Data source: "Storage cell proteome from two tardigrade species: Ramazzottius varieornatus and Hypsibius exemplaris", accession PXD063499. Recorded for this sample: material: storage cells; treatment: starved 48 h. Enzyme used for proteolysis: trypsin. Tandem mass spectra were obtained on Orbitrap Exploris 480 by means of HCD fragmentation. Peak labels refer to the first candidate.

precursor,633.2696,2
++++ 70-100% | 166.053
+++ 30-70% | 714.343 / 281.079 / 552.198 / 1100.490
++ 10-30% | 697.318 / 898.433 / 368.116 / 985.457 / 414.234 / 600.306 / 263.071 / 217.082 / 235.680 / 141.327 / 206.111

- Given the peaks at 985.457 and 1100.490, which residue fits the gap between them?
  The interval measures 115.033 and matches aspartate (D), residue mass 115.027.

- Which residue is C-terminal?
  Methionine (M)

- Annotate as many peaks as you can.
  y1 +M[+15.9949] at 166.053, y2 +D at 281.079, y3 +S at 368.116, y5 +PS at 552.198, b4 at 414.234, b6 +GE at 600.306, b7 +N at 714.343, b9 +PS at 898.433, b10 +S at 985.457, b11 +D at 1100.490, y2-CH4SO at 217.082, y2-H2O at 263.071, b7-NH3 at 697.318

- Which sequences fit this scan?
  KGEVGENPSSDM[+15.9949], confident, 99%

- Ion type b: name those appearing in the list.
  b4, b6, b7, b9, b10 and b11.

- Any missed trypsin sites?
  1 missed, following K1.